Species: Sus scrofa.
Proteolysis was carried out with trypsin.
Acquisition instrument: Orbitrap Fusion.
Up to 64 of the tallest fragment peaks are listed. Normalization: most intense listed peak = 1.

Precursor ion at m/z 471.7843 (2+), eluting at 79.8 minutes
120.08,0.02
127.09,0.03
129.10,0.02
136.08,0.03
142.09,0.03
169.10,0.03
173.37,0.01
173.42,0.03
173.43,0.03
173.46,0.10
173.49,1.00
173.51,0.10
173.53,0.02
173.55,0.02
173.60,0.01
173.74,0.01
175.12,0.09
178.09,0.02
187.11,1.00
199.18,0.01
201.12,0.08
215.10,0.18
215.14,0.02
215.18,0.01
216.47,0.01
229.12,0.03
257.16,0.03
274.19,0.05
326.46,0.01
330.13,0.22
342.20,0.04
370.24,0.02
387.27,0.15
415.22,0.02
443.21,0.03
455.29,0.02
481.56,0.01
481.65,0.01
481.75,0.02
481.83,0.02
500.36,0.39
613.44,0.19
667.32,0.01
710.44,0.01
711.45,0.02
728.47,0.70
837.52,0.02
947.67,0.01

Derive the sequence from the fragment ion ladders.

Precursor neutral mass is 941.554 Da (m/z 471.7843, charge state 2+).

y ions: C-terminus first, starting mass water plus a proton (19.018):
y1 175.12: +156.10 = R
y2 274.19: +99.07 = V
y3 387.27: +113.08 = L/I
y4 500.36: +113.09 = L/I
y5 613.44: +113.08 = L/I
y6 728.47: +115.03 = D
Last y ion to MH+: 214.09 = perhaps D + V (order unknown)

In the b series, reading runs from the N-terminus and begins at a proton (1.007):
b2 215.10: +214.09 = perhaps D + V (order unknown)
b3 330.13: +115.03 = D
b4 443.21: +113.08 = L/I

Reading, N- to C-terminus: <gap 214.09>DLLLVR (unresolved stretches are given as masses). Each L may be isoleucine.

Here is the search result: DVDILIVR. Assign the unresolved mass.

- DV: calculated 214.095, observed 214.09
The whole peptide comes to 941.555 Da, against 941.554 measured.

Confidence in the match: near certain
Matched peaks: 175.12 y1, 187.11 a2, 201.12 DI-CO internal, 215.10 b2, 229.12 DI internal, 257.16 y2-NH3, 274.19 y2, 330.13 b3, 342.20 DIL internal, 370.24 y3-NH3, 387.27 y3, 415.22 a4, 443.21 b4, 455.29 DILI internal, 500.36 y4, 613.44 y5, 728.47 y6